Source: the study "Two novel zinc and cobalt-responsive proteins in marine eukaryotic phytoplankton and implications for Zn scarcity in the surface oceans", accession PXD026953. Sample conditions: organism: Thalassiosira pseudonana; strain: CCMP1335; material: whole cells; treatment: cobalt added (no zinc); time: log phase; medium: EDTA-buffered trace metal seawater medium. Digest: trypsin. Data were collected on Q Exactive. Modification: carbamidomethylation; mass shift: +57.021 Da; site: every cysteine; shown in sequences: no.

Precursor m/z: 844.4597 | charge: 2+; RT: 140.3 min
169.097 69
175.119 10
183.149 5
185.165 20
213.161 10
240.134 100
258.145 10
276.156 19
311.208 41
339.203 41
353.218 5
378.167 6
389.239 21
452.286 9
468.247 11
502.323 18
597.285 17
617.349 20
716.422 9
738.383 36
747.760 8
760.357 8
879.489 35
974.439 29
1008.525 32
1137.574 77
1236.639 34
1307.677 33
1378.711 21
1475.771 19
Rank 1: VLPAAVEEYVDIIEK [99%]
Formula: C78H126N16O25; Error: -1.9 ppm; Matched intensity: 87%; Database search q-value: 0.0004; Precursor neutral mass: 1686.905 Da
Fragment annotation:
276.156 y2 +EK
389.239 y3 +I
502.323 y4 +I
617.349 y5 +D
716.422 y6 +V
879.489 y7 +Y
1008.525 y8 +E
1137.574 y9 +E
1236.639 y10 +V
1307.677 y11 +A
1378.711 y12 +A
1475.771 y13 +P
738.383 y13(2+)
213.161 b2 +VL
452.286 b5 +PAA
258.145 y2-H2O
185.165 a2
169.097 internal PA
240.134 internal PAA
339.203 internal PAAV
353.218 internal LPAA
378.167 internal YVD
468.247 internal PAAVE
597.285 internal PAAVEE